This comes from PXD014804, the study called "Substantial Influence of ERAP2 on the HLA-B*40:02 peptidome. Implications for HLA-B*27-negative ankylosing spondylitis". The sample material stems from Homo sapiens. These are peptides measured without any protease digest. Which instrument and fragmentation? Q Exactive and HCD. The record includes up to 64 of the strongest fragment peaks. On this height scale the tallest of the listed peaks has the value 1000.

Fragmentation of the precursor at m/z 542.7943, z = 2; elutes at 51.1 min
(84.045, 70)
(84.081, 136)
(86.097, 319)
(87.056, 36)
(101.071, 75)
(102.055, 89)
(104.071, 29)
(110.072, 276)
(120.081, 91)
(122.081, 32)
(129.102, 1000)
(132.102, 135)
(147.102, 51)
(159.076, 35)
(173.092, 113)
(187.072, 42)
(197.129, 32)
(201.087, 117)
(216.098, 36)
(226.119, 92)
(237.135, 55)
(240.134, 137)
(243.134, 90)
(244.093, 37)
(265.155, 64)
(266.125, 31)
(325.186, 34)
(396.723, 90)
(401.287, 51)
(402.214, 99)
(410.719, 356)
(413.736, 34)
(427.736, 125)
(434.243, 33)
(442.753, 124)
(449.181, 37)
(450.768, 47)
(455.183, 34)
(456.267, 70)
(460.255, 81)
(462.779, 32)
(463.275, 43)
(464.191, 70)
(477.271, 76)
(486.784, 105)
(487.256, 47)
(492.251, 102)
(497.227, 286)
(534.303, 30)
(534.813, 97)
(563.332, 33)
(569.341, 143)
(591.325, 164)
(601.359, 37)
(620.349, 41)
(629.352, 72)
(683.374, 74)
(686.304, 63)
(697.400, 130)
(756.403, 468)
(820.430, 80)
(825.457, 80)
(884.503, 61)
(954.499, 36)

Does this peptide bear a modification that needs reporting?
No modification to report.

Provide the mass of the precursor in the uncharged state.
Taking the proton mass 1.00728 off the m/z and then multiplying by 2 gives 1083.574 Da.

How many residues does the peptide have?
It contains 10 residues.

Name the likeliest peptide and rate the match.
AEKPSGIHVF
Certainty: 0.99

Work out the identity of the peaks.
  84.045 Imm-E-H2O
  84.081 Imm-K-NH3
  86.097 Imm-L/I
  102.055 Imm-E
  110.072 Imm-H
  120.081 Imm-F
  173.092 a2
  201.087 b2
  265.155 y2
  402.214 y3
  410.719 b8^2
  434.243 y8-NH3^2
  442.753 y8^2
  460.255 b9^2
  591.325 int. PSGIHV
  683.374 b7
  756.403 y7
  820.430 b8
  884.503 y8